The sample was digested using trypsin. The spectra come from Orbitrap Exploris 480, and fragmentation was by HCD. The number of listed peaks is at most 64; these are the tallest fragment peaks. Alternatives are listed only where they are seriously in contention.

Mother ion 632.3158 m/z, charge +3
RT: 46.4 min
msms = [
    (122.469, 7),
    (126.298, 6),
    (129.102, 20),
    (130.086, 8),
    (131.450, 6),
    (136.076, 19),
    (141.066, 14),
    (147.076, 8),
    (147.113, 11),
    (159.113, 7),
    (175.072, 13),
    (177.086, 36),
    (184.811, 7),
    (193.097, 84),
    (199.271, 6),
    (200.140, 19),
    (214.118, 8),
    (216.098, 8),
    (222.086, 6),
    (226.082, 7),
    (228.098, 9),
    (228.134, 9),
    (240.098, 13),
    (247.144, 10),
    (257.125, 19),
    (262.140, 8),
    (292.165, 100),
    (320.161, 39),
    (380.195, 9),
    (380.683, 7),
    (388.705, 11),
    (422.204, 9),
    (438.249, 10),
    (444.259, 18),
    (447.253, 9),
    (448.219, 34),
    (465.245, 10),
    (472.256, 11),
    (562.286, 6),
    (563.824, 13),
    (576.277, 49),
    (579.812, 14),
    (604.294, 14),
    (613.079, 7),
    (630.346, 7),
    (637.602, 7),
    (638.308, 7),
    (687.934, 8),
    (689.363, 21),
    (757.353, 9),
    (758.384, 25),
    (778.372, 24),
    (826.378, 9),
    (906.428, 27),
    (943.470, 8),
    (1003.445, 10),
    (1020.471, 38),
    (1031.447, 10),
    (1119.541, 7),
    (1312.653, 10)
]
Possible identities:
1) (+57.02)-YVQQLSVNQQRTESSA, 0.70
Annotation:
| m/z | ion |
|---|---|
| 177.086 | y2 |
| 778.372 | y7 |
| 906.428 | y8 |
| 1020.471 | y9 |
| 1119.541 | y10 |
| 320.161 | b2 |
| 448.219 | b3 |
| 576.277 | b4 |
| 689.363 | b5 |
| 380.683 | y7-H2O^2 |
| 1003.445 | y9-NH3 |
| 758.384 | b6-H2O |
| 193.097 | a1 |
| 292.165 | a2 |
| 147.076 | SS-CO internal |
| 175.072 | SS internal |
| 200.140 | VQ-CO internal |
| 214.118 | VN internal |
| 228.134 | VQ internal |
| 257.125 | QQ internal |
| 136.076 | Imm-Y |